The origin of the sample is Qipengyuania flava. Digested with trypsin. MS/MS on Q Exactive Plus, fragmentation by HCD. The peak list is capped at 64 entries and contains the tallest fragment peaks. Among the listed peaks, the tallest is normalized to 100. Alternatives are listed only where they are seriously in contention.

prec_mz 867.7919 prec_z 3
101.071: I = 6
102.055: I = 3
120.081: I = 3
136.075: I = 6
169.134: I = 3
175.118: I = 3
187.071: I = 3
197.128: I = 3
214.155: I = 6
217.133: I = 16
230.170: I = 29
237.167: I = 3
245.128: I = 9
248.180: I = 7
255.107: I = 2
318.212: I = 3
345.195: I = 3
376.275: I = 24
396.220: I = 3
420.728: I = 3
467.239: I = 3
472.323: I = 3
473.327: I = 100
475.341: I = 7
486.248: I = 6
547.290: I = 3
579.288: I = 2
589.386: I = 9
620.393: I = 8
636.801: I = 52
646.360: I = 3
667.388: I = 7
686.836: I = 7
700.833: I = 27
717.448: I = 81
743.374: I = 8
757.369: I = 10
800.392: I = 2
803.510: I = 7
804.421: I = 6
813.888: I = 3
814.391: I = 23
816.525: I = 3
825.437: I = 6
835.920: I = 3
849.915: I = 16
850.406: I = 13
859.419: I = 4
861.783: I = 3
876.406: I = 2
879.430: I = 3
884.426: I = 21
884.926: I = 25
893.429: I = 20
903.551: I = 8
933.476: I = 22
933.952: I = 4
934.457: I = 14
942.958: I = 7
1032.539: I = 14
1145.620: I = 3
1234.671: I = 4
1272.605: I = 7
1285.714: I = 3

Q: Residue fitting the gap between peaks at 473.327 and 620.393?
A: Measured gap 147.066 versus residue mass 147.068: a match to phenylalanine (F).

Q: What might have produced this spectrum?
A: (+229.16)-DRNPQMWDQLNASVPFPK(+229.16)
Confidence: 0.99

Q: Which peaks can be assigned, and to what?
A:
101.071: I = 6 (Q immonium)
102.055: I = 3 (none)
120.081: I = 3 (F immonium)
136.075: I = 6 (none)
169.134: I = 3 (int(VP-CO))
175.118: I = 3 (none)
187.071: I = 3 (none)
197.128: I = 3 (int(VP))
214.155: I = 6 (none)
217.133: I = 16 (int(PF-CO))
230.170: I = 29 (cleaved tag)
237.167: I = 3 (y_2++)
245.128: I = 9 (int(PF))
248.180: I = 7 (none)
255.107: I = 2 (none)
318.212: I = 3 (none)
345.195: I = 3 (b_1)
376.275: I = 24 (y_1)
396.220: I = 3 (none)
420.728: I = 3 (b_5++)
467.239: I = 3 (none)
472.323: I = 3 (none)
473.327: I = 100 (y_2)
475.341: I = 7 (none)
486.248: I = 6 (b_6++)
547.290: I = 3 (none)
579.288: I = 2 (b_7++)
589.386: I = 9 (none)
620.393: I = 8 (y_3)
636.801: I = 52 (b_8++)
646.360: I = 3 (none)
667.388: I = 7 (none)
686.836: I = 7 (none)
700.833: I = 27 (b_9++)
717.448: I = 81 (y_4)
743.374: I = 8 (none)
757.369: I = 10 (b_10++)
800.392: I = 2 (none)
803.510: I = 7 (none)
804.421: I = 6 (none)
813.888: I = 3 (none)
814.391: I = 23 (b_11++)
816.525: I = 3 (y_5)
825.437: I = 6 (none)
835.920: I = 3 (none)
849.915: I = 16 (b_12++)
850.406: I = 13 (none)
859.419: I = 4 (none)
861.783: I = 3 (precursor-H2O+++)
876.406: I = 2 (none)
879.430: I = 3 (none)
884.426: I = 21 (b_13-H2O++)
884.926: I = 25 (b_13-NH3++)
893.429: I = 20 (b_13++)
903.551: I = 8 (y_6)
933.476: I = 22 (none)
933.952: I = 4 (b_14-H2O++)
934.457: I = 14 (b_14-NH3++)
942.958: I = 7 (b_14++)
1032.539: I = 14 (none)
1145.620: I = 3 (none)
1234.671: I = 4 (none)
1272.605: I = 7 (b_8)
1285.714: I = 3 (none)